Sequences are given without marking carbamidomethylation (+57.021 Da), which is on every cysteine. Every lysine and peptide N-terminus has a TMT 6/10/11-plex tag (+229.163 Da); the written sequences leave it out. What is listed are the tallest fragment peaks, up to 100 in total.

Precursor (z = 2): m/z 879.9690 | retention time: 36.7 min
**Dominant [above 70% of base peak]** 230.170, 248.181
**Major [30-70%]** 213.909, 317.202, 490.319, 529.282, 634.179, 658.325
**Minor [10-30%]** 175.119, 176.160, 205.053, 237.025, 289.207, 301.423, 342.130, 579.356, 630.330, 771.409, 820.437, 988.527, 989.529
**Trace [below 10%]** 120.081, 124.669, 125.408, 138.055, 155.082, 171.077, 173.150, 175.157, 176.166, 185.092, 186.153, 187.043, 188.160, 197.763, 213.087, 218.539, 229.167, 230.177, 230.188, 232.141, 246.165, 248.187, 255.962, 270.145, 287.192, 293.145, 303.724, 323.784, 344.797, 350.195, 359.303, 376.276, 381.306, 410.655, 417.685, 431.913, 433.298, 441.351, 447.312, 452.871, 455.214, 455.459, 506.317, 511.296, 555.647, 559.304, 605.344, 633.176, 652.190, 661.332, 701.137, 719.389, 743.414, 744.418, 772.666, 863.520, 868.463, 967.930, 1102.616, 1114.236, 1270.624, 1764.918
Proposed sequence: SPDELPATGGDGGK (confidence 0.99)
Formula: C69[13C]8H125N17[15N]2O27
Calculated monoisotopic mass: 1757.9201 Da
Precursor error: +1.9 ppm
Intensity explained: 43%
Backbone bonds with an ion: 11 of 13
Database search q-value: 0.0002
Matched peaks: {"230.17": "intact tag", "270.15": "int(PAT)", "289.21": "a1", "317.20": "b1", "342.13": "int(PDE)", "376.28": "y1", "433.30": "y2", "455.21": "int(PDEL)", "490.32": "y3", "529.28": "b3", "605.34": "y4", "630.33": "a4", "658.33": "b4", "719.39": "y6", "743.41": "a5", "771.41": "b5", "820.44": "y7", "868.46": "b6", "988.53": "y9"}

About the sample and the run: The sample material stems from Mus musculus. Sample conditions: run type: fraction series; material: hippocampus; time: 12 months of age; extract: RIPA-insoluble fraction (8 M urea, 2% SDS); tmt mix: wild type and N40K transgenic; fraction: 25. The proteins were cleaved with trypsin. How were the spectra acquired? On Q Exactive HF, using HCD.